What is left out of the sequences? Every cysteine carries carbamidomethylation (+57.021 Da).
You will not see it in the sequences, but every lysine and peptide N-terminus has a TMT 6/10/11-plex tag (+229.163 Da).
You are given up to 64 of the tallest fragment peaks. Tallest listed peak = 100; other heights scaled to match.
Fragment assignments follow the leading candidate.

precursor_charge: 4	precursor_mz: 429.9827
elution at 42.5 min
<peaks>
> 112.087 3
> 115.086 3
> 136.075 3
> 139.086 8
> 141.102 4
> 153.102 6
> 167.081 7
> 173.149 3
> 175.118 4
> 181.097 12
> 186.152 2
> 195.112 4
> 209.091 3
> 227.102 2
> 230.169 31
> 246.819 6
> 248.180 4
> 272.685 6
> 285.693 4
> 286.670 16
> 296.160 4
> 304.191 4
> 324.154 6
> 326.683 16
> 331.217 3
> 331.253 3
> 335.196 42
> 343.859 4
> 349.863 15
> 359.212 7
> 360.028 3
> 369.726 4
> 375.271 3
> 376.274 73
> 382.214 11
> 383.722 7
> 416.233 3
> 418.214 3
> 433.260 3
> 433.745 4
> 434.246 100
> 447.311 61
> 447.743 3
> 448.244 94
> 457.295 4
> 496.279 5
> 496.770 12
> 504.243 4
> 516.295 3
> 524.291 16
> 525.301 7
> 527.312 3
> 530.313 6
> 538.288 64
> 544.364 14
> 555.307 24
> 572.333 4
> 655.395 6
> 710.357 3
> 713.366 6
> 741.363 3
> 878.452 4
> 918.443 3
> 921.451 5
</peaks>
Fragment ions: y1 = 376.274 | y2 = 447.311 | y3 = 544.364 | y3^2+ = 272.685 | b1 = 359.212 | b2 = 416.233 | b3 = 572.333 | b3^2+ = 286.670 | b4^2+ = 335.196 | b5^2+ = 383.722 | b6^2+ = 448.244 | b7^2+ = 496.770 | b3-NH3 = 555.307 | b4-NH3^2+ = 326.683 | b6-NH3 = 878.452 | b8-H3PO4^2+ = 538.288 | a1 = 331.217 | int PP = 195.112 | int PE-H2O = 209.091 | int PE = 227.102 | int PPE = 324.154 | immonium R-NH3 = 112.087 | intact tag = 230.169
Peptide: EGRPPEPT(+79.97)PAK (confidence 99%)
PTMs: phosphorylation on T8
Monoisotopic mass: 1715.9013 Da
Mass error: +0.2 ppm
Backbone bonds with an ion: 10 of 10
Protein's organism: Homo sapiens

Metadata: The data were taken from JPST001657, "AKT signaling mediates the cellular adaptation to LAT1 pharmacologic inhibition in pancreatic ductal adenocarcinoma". Taxon: Homo sapiens. Protease for the digest: trypsin. Mass spectrometer: Q Exactive.